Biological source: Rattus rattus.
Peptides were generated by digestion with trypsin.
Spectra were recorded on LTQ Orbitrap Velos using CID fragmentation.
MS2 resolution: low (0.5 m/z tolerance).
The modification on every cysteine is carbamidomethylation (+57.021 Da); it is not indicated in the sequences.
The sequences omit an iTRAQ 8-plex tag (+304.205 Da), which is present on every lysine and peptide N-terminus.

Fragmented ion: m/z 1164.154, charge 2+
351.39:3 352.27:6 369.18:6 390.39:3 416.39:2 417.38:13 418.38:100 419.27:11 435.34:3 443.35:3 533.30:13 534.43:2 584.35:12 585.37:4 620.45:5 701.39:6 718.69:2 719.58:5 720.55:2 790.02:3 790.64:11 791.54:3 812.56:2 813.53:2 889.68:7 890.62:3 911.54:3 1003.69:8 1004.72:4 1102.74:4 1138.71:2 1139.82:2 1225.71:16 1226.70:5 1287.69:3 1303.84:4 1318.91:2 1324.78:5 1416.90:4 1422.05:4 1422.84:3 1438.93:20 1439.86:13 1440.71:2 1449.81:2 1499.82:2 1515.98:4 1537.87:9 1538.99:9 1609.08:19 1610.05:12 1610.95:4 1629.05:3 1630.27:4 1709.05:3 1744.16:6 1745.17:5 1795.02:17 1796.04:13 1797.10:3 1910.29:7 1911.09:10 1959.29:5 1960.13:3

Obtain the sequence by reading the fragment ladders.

The precursor sits at m/z 1164.154 with charge 2+, so the neutral mass is 2326.293 Da.

The y ions, taken from the C-terminus, build up from water plus a proton (19.018):
y? 369.18: +350.16 = residues not identified by this step
y? 584.35: +215.17 = maybe N + T, or Q + S; order not shown
y? 812.56: +228.21 = maybe D + L/I, or E + V, or M + P, or N + N; order not shown
y? 911.54: +98.98 = V
y? 1138.71: +227.17 = maybe A + R, or L/I + N, or Q + V; order not shown
y? 1225.71: +87.00 = S
y? 1324.78: +99.07 = V
y? 1438.93: +114.15 = N
y? 1537.87: +98.94 = V
y? 1609.08: +71.21 = A
y? 1795.02: +185.94 = maybe W, or A + D, or E + G, or S + V; order not shown
y? 1910.29: +115.27 = D
Taking the last y ion from MH+ leaves 417.01 = L/I with the terminal +304.21

b ions: N-terminus first, starting mass one proton (1.007):
b1 418.38: +417.37 = L/I with the terminal +304.21
b2 533.30: +114.92 = D
b3 620.45: +87.15 = S
b4 719.58: +99.13 = V
b5 790.64: +71.06 = A
b6 889.68: +99.04 = V
b7 1003.69: +114.01 = N
b8 1102.74: +99.05 = V
b10 1303.84: +201.10 = maybe N + S; order not shown
b11 1416.90: +113.06 = L/I
b12 1515.98: +99.08 = V
b13 1629.05: +113.07 = L/I
b14 1744.16: +115.11 = D
b16 1959.29: +215.13 = maybe N + T, or Q + S; order not shown
From the last b ion to the whole peptide (MH+, less water): 350.00 = residues not identified by this step

Given the precursor mass, the b ion at 1303.84 and the y ion at 1138.71 break bonds that are 114.24 apart: N

Together the steps give LDSVAVNVSNLVLD[215.13][350.16], with each open stretch written as its mass. Leu and Ile weigh the same, so both are written L.

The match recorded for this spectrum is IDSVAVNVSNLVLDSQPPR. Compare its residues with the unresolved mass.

The gap of 215.13 is SQ, calculated 215.091.
The gap of 350.16 is PPR, calculated 350.207.
Whole peptide: calculated 2326.280 Da, measured 2326.293.

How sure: good, 90%
Annotation:
* 418.38 = b1
* 1438.93 = y13
* 1609.08 = y15
* 1795.02 = y17
* 1225.71 = y11
* 533.30 = b2
* 1439.86 = y13 iso1
* 1796.04 = y17 iso1
* 584.35 = y5
* 1610.05 = y15 iso1
* 790.64 = b5
* 419.27 = b1 iso1
* 1911.09 = y18 iso1
* 1538.99 = y14 iso1
* 1537.87 = y14
* 1003.69 = b7
* 889.68 = b6
* 1910.29 = y18
* 701.39 = b4-H2O
* 369.18 = y3
* 352.27 = y3-NH3
* 1744.16 = b14
* 1745.17 = b14 iso1
* 620.45 = b3
* 1959.29 = b16
* 1324.78 = y12
* 719.58 = b4
* 1226.70 = y11 iso1
* 1102.74 = b8
* 585.37 = y5 iso1
* 1004.72 = b7 iso1
* 1515.98 = b12
* 1416.90 = b11
* 1303.84 = b10
* 1629.05 = b13
* 791.54 = b5 iso1
* 911.54 = y8
* 390.39 = a1
* 351.39 = y3-H2O
* 1960.13 = b16 iso1
* 890.62 = b6 iso1
* 720.55 = b4 iso1
* 534.43 = b2 iso1
* 812.56 = y7
* 1138.71 = y10